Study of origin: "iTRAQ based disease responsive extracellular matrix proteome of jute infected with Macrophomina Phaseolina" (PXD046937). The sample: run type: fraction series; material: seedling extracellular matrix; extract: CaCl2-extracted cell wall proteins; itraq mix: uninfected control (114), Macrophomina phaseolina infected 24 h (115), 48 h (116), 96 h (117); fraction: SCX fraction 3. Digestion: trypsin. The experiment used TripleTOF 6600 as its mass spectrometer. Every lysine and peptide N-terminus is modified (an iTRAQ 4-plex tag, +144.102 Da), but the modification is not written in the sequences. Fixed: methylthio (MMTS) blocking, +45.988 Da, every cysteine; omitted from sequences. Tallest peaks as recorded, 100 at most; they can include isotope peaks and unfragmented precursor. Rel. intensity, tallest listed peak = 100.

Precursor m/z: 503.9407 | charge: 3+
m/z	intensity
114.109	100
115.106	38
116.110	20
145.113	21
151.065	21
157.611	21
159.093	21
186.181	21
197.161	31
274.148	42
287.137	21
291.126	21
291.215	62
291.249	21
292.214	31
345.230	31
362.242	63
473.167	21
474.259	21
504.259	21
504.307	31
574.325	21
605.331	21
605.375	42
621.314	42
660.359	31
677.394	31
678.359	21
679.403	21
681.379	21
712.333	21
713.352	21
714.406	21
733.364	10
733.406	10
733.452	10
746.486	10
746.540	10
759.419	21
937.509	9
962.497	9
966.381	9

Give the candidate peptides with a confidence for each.
1. LTDFGVQGADAK (prob. 0.98)

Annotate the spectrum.
114.11 (reporter), 115.11 (reporter), 116.11 (reporter), 291.22 (y1), 345.23 (y2-NH3), 474.26 (b3), 605.33 (y5), 660.36 (b5-H2O), 678.36 (b5), 733.41 (y6), 759.42 (b6-H2O), 962.50 (b8)

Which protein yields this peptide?
monodehydroascorbate reductase (NADH) (COLO4_29787, A0A1R3HD85), residues 129 to 140.